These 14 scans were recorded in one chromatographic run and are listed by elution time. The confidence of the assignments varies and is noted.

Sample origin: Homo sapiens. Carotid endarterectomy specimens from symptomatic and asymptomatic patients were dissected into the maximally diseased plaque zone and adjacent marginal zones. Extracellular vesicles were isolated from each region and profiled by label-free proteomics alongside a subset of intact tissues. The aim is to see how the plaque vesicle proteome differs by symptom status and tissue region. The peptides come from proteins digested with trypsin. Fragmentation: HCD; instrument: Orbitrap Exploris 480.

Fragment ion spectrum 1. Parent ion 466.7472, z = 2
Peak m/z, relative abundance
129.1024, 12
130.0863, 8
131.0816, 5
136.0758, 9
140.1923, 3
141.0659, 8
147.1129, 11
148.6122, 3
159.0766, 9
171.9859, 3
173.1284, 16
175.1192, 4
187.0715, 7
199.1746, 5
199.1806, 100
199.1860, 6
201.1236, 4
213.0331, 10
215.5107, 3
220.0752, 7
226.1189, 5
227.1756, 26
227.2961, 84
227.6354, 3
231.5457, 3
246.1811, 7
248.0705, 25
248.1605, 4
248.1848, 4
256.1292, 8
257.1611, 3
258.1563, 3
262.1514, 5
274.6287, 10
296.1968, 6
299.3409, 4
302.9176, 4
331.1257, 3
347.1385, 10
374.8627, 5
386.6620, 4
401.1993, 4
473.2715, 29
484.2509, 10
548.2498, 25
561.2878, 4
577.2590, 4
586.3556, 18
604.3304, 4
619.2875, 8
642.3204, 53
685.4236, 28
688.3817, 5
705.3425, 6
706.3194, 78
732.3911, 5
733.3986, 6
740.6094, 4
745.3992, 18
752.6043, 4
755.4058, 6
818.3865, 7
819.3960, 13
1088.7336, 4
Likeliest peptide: IISAPEM(ox)R
Chance of being right: 0.65
Next best: SC(cam)VLPQTK, 0.10; IISAP(ox)EMR, 0.05
Assignments for the first candidate: 175.1192 is y1; 199.1806 is a2; 227.1756 is b2; 256.1292 is internal SAP; 258.1563 is y2-CH4SO; 274.6287 is y4²⁺; 296.1968 is b3-H2O; 401.1993 is y7-H2O²⁺; 484.2509 is y4-CH4SO; 548.2498 is y4; 619.2875 is y5; 642.3204 is y6-CH4SO; 706.3194 is y6; 755.4058 is y7-CH4SO; 819.3960 is y7

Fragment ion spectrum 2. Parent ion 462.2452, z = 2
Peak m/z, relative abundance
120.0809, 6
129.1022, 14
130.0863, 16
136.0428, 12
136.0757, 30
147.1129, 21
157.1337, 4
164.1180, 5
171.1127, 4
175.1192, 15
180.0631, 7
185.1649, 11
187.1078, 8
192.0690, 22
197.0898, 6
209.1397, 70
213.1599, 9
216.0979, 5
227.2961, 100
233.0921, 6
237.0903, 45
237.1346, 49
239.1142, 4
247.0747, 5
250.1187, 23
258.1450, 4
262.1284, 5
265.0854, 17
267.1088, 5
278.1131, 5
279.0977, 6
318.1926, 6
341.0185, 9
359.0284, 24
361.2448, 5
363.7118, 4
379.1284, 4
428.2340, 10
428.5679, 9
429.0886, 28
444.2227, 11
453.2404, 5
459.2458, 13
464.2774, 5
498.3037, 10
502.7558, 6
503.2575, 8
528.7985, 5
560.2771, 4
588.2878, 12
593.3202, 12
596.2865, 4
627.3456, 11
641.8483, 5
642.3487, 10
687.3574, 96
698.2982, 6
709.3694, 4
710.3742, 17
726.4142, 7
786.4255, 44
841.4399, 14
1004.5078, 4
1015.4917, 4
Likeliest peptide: HVVEFHR
Chance of being right: 0.99
Mods: none
Precursor mass error: -1.6 ppm
Bonds covered: 5 of 6
Residues whose order the peaks leave open: F5-H6
Assignments: 120.0809 is immonium F; 175.1192 is y1; 209.1397 is a2; 237.1346 is b2; 318.1926 is b3-H2O; 453.2404 is parent-H2O²⁺; 459.2458 is y3; 588.2878 is y4; 687.3574 is y5; 786.4255 is y6

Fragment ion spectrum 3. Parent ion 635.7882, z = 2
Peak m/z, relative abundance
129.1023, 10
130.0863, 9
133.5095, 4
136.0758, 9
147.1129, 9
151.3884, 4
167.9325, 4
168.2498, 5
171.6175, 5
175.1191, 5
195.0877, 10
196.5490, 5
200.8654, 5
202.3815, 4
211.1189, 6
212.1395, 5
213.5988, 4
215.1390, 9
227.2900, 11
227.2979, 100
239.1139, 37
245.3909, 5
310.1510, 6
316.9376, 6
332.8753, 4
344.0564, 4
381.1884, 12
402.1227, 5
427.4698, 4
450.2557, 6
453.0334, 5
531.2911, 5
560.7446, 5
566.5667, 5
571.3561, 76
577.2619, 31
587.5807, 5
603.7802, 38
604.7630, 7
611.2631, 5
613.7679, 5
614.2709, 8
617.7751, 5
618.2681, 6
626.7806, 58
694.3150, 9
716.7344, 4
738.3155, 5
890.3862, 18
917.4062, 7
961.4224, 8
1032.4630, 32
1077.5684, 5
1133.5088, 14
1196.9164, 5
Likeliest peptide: HTAAPTDPADGPV plus a sodium ion in place of a proton (+21.982 Da), site not determined
Chance of being right: 0.90
Assignments: 211.1189 is a2; 215.1390 is y2; 239.1139 is b2; 310.1510 is b3; 381.1884 is b4; 577.2619 is y6; 626.7806 is parent-H2O²⁺; 694.3150 is b7; 890.3862 is y9; 961.4224 is y10; 1032.4630 is y11; 1133.5088 is y12

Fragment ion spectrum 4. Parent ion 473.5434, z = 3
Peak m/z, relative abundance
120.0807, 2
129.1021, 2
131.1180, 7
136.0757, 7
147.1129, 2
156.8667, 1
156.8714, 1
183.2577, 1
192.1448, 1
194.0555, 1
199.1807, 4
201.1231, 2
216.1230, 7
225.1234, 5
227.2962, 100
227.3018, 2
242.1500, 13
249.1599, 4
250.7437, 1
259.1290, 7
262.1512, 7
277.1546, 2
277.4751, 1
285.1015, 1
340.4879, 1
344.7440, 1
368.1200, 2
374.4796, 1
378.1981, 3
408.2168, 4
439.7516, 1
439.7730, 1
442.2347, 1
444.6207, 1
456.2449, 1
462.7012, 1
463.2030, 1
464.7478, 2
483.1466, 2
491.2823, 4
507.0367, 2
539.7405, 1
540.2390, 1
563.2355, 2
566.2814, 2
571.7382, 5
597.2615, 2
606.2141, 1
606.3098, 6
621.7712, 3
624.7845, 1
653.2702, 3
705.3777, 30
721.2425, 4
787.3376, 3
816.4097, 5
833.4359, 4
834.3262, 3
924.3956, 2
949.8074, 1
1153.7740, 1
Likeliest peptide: IYAM(ox)HW(kyn)GYDSR
Chance of being right: 0.40
Assignments: 136.0757 is immonium Y; 249.1599 is a2; 262.1512 is y2; 277.1546 is b2; 462.7012 is y7²⁺; 463.2030 is y7²⁺ isotope; 539.7405 is y9-CH4SO²⁺; 540.2390 is y4; 571.7382 is y9²⁺; 597.2615 is y5; 653.2702 is y10²⁺; 787.3376 is y6; 924.3956 is y7

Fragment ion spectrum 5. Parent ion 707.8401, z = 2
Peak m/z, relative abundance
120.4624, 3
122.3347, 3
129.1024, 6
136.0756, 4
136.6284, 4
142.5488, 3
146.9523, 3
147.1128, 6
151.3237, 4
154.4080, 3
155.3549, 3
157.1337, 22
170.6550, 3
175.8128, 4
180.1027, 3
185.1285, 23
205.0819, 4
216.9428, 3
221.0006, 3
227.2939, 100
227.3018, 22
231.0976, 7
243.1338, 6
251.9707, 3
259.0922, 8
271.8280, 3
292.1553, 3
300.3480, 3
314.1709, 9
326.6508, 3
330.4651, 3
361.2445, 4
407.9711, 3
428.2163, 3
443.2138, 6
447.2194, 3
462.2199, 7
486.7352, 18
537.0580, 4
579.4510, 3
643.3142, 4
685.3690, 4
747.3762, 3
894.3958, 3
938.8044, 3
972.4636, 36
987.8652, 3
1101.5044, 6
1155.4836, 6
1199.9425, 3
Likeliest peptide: ALEEPANDIKEDA
Chance of being right: 0.75
Assignments: 157.1337 is a2; 185.1285 is b2; 205.0819 is y2; 314.1709 is b3; 443.2138 is b4; 462.2199 is y4; 486.7352 is y9²⁺; 972.4636 is y9; 1101.5044 is y10

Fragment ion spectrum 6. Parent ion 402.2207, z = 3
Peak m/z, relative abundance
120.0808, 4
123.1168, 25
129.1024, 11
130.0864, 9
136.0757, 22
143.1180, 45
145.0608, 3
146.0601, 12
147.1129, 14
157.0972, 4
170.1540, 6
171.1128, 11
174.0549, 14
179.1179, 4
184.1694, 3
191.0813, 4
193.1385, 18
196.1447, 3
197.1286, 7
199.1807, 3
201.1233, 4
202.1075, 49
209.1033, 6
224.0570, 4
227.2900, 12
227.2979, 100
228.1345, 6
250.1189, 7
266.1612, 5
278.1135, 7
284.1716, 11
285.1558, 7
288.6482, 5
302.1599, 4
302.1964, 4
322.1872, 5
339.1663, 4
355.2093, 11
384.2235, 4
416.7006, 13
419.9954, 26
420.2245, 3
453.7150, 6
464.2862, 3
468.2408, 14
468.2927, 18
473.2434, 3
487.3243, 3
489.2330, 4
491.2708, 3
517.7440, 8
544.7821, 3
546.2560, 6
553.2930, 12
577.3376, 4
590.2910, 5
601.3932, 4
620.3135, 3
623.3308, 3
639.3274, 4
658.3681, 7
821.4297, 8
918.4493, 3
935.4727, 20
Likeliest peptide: VGINYW(kyn)LAHK
Chance of being right: 0.90
Mods: oxidation to kynurenine on W6
Precursor mass error: +0.2 ppm
Bonds covered: 9 of 9
Residues whose order the peaks leave open: none
Assignments: 129.1024 is a2; 130.0864 is y1-NH3; 136.0757 is immonium Y; 147.1129 is y1; 157.0972 is b2; 266.1612 is y2-H2O; 284.1716 is y2; 285.1558 is internal GIN; 322.1872 is internal LAH; 355.2093 is y3; 384.2235 is b4; 468.2408 is y7²⁺; 468.2927 is y4; 544.7821 is y9-NH3²⁺; 553.2930 is y9²⁺; 658.3681 is y5; 821.4297 is y6; 918.4493 is y7-NH3; 935.4727 is y7

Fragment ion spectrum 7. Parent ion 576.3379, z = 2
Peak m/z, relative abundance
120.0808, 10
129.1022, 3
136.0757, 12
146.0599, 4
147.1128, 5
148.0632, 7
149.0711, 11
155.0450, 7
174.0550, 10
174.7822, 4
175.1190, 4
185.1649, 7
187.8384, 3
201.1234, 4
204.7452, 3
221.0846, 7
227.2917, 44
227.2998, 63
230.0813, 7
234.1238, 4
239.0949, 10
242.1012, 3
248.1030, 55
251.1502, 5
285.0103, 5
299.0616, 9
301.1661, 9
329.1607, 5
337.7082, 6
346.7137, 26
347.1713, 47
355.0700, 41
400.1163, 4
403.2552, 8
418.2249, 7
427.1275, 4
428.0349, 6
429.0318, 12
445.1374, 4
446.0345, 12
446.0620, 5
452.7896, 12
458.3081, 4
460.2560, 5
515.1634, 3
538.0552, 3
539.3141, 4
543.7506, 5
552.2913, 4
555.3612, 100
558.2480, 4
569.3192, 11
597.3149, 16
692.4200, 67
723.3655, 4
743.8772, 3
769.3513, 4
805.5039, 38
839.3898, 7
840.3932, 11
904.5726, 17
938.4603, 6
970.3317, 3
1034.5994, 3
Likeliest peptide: GW(kyn)VIHPLGLR
Chance of being right: 0.90
Mods: oxidation to kynurenine on W2
Precursor mass error: +0.1 ppm
Bonds covered: 6 of 9
Residues whose order the peaks leave open: G1-W2, L7-L9
Assignments: 175.1190 is y1; 248.1030 is b2; 251.1502 is internal IH; 329.1607 is b3-H2O; 346.7137 is y6²⁺; 347.1713 is b3; 403.2552 is y7²⁺; 452.7896 is y8²⁺; 458.3081 is y4; 460.2560 is b4; 539.3141 is y9-NH3²⁺; 555.3612 is y5; 569.3192 is a5; 597.3149 is b5; 692.4200 is y6; 805.5039 is y7; 904.5726 is y8

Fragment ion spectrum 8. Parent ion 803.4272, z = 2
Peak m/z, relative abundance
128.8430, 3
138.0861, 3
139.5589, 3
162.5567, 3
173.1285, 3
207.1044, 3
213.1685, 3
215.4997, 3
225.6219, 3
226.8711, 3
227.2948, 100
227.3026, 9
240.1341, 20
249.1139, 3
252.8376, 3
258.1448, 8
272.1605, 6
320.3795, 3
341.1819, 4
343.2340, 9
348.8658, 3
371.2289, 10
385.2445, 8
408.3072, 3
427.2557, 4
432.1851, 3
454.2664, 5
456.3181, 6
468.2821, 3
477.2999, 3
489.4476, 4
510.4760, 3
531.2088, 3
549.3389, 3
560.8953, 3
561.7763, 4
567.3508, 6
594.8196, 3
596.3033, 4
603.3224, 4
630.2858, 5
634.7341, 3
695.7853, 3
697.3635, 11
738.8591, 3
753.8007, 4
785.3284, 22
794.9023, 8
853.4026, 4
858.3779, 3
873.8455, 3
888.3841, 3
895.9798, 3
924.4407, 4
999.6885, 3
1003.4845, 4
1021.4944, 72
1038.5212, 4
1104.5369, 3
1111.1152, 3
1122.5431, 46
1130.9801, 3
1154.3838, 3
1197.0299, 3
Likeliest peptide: VSALLTPAEQTGTW(kyn)K
Chance of being right: 0.65
Assignments: 240.1341 is b3-H2O; 258.1448 is b3; 272.1605 is internal SAL; 343.2340 is a4; 371.2289 is b4; 385.2445 is internal SALL; 561.7763 is y10²⁺; 567.3508 is b6-H2O; 596.3033 is y5; 853.4026 is y7; 924.4407 is y8; 1003.4845 is y9-H2O; 1021.4944 is y9; 1104.5369 is y10-H2O; 1122.5431 is y10

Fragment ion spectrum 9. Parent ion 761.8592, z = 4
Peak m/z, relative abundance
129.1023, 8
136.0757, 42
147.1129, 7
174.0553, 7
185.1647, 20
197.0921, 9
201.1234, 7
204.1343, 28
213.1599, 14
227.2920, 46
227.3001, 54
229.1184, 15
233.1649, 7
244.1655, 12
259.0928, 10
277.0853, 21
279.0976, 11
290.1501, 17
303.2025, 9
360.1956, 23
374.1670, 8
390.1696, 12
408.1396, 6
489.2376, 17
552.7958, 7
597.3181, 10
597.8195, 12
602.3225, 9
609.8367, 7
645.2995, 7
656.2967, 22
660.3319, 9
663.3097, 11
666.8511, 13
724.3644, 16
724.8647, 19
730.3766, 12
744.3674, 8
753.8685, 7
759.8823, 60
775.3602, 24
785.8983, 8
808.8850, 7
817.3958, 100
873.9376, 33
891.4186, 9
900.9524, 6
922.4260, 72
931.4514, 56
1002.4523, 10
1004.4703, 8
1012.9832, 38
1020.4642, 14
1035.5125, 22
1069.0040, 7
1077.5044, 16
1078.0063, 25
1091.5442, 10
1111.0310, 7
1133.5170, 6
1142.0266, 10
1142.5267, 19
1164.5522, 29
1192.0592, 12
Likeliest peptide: VW(kyn)TSGQVEEYDLDADDINSRVEM(ox)KPK
Chance of being right: 0.85
Mods: oxidation to kynurenine on W2 and oxidation on M23
Precursor mass error: -0.1 ppm
Bonds covered: 14 of 25
Residues whose order the peaks leave open: V1-W2, T3-Q6, D16-I17, N18-K24
Assignments: 129.1023 is y1-H2O; 136.0757 is immonium Y; 147.1129 is y1; 201.1234 is internal VE-CO; 229.1184 is internal VE; 244.1655 is y2; 259.0928 is internal EE; 277.0853 is internal EM(ox); 279.0976 is internal YD; 290.1501 is b2; 374.1670 is internal TSGQ; 408.1396 is internal EYD; 552.7958 is y9²⁺; 645.2995 is b6-H2O; 663.3097 is b6; 666.8511 is y11²⁺; 724.3644 is y12²⁺; 724.8647 is y12²⁺ isotope; 730.3766 is y6-NH3; 744.3674 is b7-H2O; 759.8823 is y13²⁺; 808.8850 is y14-NH3²⁺; 817.3958 is y14²⁺; 873.9376 is y15²⁺; 891.4186 is b8; 931.4514 is y16²⁺; 1002.4523 is b9-H2O; 1004.4703 is y17-NH3²⁺; 1012.9832 is y17²⁺; 1020.4642 is b9; 1077.5044 is y18²⁺; 1078.0063 is y18²⁺ isotope; 1133.5170 is y19-NH3²⁺; 1142.0266 is y19²⁺; 1142.5267 is y19²⁺ isotope

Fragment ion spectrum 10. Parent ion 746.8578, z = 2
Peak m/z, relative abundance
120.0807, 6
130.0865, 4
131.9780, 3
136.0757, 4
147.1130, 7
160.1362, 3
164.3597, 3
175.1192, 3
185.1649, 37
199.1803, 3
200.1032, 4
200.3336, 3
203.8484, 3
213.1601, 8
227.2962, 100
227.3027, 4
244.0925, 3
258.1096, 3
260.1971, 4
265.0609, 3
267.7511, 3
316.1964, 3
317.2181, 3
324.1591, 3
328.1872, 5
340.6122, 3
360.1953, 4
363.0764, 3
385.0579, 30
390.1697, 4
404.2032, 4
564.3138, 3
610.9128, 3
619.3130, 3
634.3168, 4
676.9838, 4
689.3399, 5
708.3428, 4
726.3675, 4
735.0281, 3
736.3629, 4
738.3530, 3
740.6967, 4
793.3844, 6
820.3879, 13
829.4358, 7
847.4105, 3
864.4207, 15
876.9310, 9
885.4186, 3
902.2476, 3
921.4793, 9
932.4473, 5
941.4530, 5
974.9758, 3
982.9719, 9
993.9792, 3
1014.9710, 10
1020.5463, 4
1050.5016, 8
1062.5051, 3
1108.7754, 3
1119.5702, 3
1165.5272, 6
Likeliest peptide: IVDDWANDGW(kyn)GLK
Chance of being right: 0.85
Mods: oxidation to kynurenine on W10
Precursor mass error: +1.1 ppm
Bonds covered: 9 of 12
Residues whose order the peaks leave open: I1-V2, N7-D8, G9-W10
Assignments: 130.0865 is y1-NH3; 147.1130 is y1; 185.1649 is a2; 213.1601 is b2; 260.1971 is y2; 317.2181 is y3; 328.1872 is b3; 564.3138 is y5; 793.3844 is y7; 864.4207 is y8; 1050.5016 is y9; 1165.5272 is y10

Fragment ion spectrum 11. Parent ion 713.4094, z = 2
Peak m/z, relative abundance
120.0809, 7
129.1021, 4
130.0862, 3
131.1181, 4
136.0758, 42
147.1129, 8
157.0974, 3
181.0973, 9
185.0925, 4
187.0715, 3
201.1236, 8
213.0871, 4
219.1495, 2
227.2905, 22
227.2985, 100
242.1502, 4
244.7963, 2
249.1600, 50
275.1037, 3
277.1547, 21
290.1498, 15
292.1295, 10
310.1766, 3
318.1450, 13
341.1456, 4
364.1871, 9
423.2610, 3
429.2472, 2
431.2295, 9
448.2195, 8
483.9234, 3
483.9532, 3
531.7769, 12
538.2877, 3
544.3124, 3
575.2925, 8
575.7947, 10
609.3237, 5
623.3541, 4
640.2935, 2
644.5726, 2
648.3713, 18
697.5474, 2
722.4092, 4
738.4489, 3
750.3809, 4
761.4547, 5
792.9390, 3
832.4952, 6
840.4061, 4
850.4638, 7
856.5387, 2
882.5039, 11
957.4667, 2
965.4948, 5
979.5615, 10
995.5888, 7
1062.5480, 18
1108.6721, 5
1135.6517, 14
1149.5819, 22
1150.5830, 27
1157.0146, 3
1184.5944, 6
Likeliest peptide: W(diox)VLIGSPLVGQPK
Chance of being right: 0.40
Assignments: 129.1021 is y1-H2O; 130.0862 is y1-NH3; 147.1129 is y1; 290.1498 is a2; 318.1450 is b2; 429.2472 is y4; 431.2295 is b3; 544.3124 is b4; 738.4489 is y7; 882.5039 is y9; 979.5615 is b9-H2O; 995.5888 is y10; 1108.6721 is y11

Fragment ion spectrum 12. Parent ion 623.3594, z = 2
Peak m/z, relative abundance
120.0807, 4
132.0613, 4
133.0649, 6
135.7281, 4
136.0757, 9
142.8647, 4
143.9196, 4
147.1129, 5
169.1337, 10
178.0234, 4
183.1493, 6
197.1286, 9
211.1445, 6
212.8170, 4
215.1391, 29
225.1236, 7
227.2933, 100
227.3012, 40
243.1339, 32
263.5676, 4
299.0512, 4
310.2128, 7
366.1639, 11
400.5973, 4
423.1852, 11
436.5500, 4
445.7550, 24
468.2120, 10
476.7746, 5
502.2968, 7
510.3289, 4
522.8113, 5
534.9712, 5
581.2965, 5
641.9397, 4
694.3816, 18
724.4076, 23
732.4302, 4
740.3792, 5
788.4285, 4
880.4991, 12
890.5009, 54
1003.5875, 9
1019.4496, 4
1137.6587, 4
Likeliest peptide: ELLPVLISAM(diox)K
Chance of being right: 0.90
Mods: dioxidation on M10
Precursor mass error: -0.6 ppm
Bonds covered: 6 of 10
Residues whose order the peaks leave open: E1-L2, P4-V5, S8-M10
Assignments: 147.1129 is y1; 215.1391 is a2; 225.1236 is b2-H2O; 243.1339 is b2; 310.2128 is internal LPV; 445.7550 is y8²⁺; 468.2120 is y4; 502.2968 is y9²⁺; 510.3289 is internal PVLIS; 581.2965 is y5; 694.3816 is y6; 890.5009 is y8; 1003.5875 is y9

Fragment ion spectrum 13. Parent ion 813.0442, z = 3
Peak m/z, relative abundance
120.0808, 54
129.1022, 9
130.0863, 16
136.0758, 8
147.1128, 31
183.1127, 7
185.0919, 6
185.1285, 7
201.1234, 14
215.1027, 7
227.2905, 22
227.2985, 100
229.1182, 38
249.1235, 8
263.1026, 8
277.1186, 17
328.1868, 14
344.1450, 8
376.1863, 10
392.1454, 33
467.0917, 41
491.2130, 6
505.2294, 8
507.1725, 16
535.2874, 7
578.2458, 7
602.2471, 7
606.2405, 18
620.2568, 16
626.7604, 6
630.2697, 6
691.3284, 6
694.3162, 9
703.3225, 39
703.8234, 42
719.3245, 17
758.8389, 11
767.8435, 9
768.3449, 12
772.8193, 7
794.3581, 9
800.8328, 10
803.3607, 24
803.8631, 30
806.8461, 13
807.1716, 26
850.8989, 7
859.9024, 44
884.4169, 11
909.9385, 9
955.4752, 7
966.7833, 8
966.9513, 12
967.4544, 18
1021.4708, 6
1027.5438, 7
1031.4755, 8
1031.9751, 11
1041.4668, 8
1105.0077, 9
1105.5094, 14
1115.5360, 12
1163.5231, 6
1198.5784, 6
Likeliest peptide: IDFEDVIAEPEGTHSFDGIW(diox)K
Chance of being right: 0.85
Mods: dioxidation on W20
Precursor mass error: -0.6 ppm
Bonds covered: 12 of 20
Residues whose order the peaks leave open: I1-D2, P10-T13, S15-D17, G18-W20
Assignments: 120.0808 is immonium F; 129.1022 is y1-H2O; 130.0863 is y1-NH3; 147.1128 is y1; 185.1285 is internal IA; 201.1234 is a2; 215.1027 is internal DV; 229.1182 is b2; 249.1235 is internal FE-CO; 263.1026 is internal DF; 277.1186 is internal FE; 328.1868 is internal DVI; 344.1450 is internal EDV; 376.1863 is b3; 392.1454 is internal DFE; 491.2130 is internal FEDV; 505.2294 is b4; 507.1725 is internal DFED; 535.2874 is y4; 602.2471 is b5-H2O; 620.2568 is b5; 691.3284 is a6; 694.3162 is y12-H2O²⁺; 703.3225 is y12²⁺; 703.8234 is y12²⁺ isotope; 719.3245 is b6; 758.8389 is y13-H2O²⁺; 767.8435 is y13²⁺; 768.3449 is y13²⁺ isotope; 794.3581 is y14-H2O²⁺; 803.3607 is y14²⁺; 803.8631 is y14²⁺ isotope; 850.8989 is y15-H2O²⁺; 859.9024 is y15²⁺; 884.4169 is y7; 966.9513 is y17²⁺; 967.4544 is y17²⁺ isotope; 1021.4708 is y8; 1031.4755 is y18²⁺; 1031.9751 is y18²⁺ isotope; 1105.0077 is y19²⁺; 1105.5094 is y19²⁺ isotope

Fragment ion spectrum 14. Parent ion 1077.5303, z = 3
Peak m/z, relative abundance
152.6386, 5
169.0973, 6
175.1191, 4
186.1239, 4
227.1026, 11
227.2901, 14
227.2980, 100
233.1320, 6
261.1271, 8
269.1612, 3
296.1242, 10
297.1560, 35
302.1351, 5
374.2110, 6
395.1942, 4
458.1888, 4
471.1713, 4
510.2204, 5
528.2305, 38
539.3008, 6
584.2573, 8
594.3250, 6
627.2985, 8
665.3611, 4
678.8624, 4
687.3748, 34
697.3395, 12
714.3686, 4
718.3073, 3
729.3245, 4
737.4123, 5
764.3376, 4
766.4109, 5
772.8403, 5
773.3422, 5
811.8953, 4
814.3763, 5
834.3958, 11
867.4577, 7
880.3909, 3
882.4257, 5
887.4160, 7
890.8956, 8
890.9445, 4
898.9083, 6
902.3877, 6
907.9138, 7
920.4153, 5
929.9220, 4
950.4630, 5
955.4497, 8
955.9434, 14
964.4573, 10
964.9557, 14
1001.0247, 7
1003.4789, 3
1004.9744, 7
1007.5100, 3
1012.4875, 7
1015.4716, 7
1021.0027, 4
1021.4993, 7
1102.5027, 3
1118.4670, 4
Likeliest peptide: IPEDEIW(kyn)QSEPESVDVPAQPITTTFLER
Chance of being right: 0.40
Assignments: 175.1191 is y1; 539.3008 is y9²⁺; 584.2573 is b5; 594.3250 is y10-H2O²⁺; 665.3611 is y5; 678.8624 is y12-NH3²⁺; 687.3748 is y12²⁺; 697.3395 is b6; 766.4109 is y6; 867.4577 is y7; 887.4160 is b7; 1015.4716 is b8; 1102.5027 is b9